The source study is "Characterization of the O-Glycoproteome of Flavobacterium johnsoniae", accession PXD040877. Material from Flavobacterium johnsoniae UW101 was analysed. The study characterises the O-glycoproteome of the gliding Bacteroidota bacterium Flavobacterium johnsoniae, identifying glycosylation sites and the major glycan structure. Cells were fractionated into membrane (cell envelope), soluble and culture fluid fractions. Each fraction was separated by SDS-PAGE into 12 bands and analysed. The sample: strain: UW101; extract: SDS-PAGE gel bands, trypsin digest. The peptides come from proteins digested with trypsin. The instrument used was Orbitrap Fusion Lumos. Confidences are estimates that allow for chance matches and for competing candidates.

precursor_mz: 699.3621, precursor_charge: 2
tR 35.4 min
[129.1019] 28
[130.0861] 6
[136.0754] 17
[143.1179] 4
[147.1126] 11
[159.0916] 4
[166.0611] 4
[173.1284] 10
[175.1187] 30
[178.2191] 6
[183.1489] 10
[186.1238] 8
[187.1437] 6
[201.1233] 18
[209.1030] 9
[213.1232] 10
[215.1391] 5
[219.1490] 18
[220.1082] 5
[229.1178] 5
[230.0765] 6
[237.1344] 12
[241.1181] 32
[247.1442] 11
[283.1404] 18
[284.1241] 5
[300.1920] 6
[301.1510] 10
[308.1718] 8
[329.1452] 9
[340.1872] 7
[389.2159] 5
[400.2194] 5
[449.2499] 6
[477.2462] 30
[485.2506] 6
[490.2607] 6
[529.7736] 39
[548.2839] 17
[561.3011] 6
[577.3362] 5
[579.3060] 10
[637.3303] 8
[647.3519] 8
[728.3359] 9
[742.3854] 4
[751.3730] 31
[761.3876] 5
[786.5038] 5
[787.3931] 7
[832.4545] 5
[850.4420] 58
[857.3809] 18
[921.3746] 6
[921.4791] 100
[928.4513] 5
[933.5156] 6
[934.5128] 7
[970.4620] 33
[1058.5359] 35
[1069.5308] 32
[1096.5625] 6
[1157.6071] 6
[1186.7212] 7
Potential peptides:
1. [Delta:H(2)C(2)]-VDVHAVNFTVDR (85%)
Calculated monoisotopic mass: 1396.7099 Da | Precursor mass error: -0.2 ppm | Intensity explained: 57% | Residues whose order the peaks leave open: V1-D2, V10-D11
Ions assigned:
[129.1019] 28 = none
[130.0861] 6 = none
[136.0754] 17 = none
[143.1179] 4 = none
[147.1126] 11 = none
[159.0916] 4 = none
[166.0611] 4 = none
[173.1284] 10 = internal TV-CO
[175.1187] 30 = y1
[178.2191] 6 = none
[183.1489] 10 = none
[186.1238] 8 = none
[187.1437] 6 = none
[201.1233] 18 = internal TV
[209.1030] 9 = internal HA
[213.1232] 10 = a2
[215.1391] 5 = none
[219.1490] 18 = none
[220.1082] 5 = none
[229.1178] 5 = none
[230.0765] 6 = none
[237.1344] 12 = internal VH
[241.1181] 32 = b2
[247.1442] 11 = none
[283.1404] 18 = none
[284.1241] 5 = none
[300.1920] 6 = none
[301.1510] 10 = none
[308.1718] 8 = internal VHA
[329.1452] 9 = none
[340.1872] 7 = b3
[389.2159] 5 = y3
[400.2194] 5 = none
[449.2499] 6 = a4
[477.2462] 30 = b4
[485.2506] 6 = none
[490.2607] 6 = y4
[529.7736] 39 = y9 2+
[548.2839] 17 = b5
[561.3011] 6 = none
[577.3362] 5 = none
[579.3060] 10 = y10 2+
[637.3303] 8 = y5
[647.3519] 8 = b6
[728.3359] 9 = none
[742.3854] 4 = none
[751.3730] 31 = y6
[761.3876] 5 = b7
[786.5038] 5 = none
[787.3931] 7 = none
[832.4545] 5 = none
[850.4420] 58 = y7
[857.3809] 18 = none
[921.3746] 6 = none
[921.4791] 100 = y8
[928.4513] 5 = none
[933.5156] 6 = none
[934.5128] 7 = none
[970.4620] 33 = none
[1058.5359] 35 = y9
[1069.5308] 32 = none
[1096.5625] 6 = none
[1157.6071] 6 = y10
[1186.7212] 7 = none